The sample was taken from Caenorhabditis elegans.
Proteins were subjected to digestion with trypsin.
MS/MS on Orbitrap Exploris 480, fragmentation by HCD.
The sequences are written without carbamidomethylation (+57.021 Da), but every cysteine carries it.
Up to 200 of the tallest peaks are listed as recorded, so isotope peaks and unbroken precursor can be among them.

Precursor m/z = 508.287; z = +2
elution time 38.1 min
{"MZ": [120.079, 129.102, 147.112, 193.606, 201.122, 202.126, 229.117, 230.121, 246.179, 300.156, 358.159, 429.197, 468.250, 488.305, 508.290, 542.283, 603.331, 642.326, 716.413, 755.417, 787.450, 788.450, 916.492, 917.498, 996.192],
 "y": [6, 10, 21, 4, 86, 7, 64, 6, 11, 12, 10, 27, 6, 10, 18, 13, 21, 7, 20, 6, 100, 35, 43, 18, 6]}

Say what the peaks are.
m/z 129.102: y1-H2O
m/z 147.112: y1
m/z 201.122: a2
m/z 202.126: a2 isotope
m/z 229.117: b2
m/z 230.121: b2 isotope
m/z 246.179: y2
m/z 300.156: b3
m/z 358.159: LDE internal
m/z 429.197: EALD internal
m/z 488.305: y4
m/z 603.331: y5
m/z 716.413: y6
m/z 787.450: y7
m/z 788.450: y7 isotope
m/z 916.492: y8
m/z 917.498: y8 isotope

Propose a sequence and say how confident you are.
VEALDEIVK
How sure: very high
Not ruled out: n/a